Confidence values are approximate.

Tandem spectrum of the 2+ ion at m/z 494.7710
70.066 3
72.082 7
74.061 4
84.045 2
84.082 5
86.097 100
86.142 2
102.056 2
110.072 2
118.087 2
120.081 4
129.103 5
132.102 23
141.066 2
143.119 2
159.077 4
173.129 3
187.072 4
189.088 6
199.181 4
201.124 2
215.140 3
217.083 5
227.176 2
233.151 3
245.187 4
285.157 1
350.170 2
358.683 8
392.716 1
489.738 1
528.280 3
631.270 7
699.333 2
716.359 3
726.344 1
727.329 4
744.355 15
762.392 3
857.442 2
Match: SEDKGNLLL
Assignment confidence: possible, 55%
Competing matches: TDKDNGILL (possible, 40%)
Assigned peaks (top candidate):
| m/z | ion |
|---|---|
| 84.045 | Imm-E-H2O |
| 84.082 | Imm-K-NH3 |
| 86.097 | Imm-L/I |
| 102.056 | Imm-E |
| 132.102 | y1 |
| 189.088 | a2 |
| 217.083 | b2 |
| 227.176 | y2-H2O |
| 245.187 | y2 |
| 285.157 | internal-GNL |
| 631.270 | b6 |
| 716.359 | a7 |
| 726.344 | b7-H2O |
| 727.329 | b7-NH3 |
| 744.355 | b7 |
| 857.442 | b8 |

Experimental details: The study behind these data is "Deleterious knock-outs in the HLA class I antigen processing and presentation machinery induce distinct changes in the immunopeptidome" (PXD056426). Sample source (organism): Homo sapiens. Prep note: protease digestion skipped. Measured on Q Exactive HF (HCD).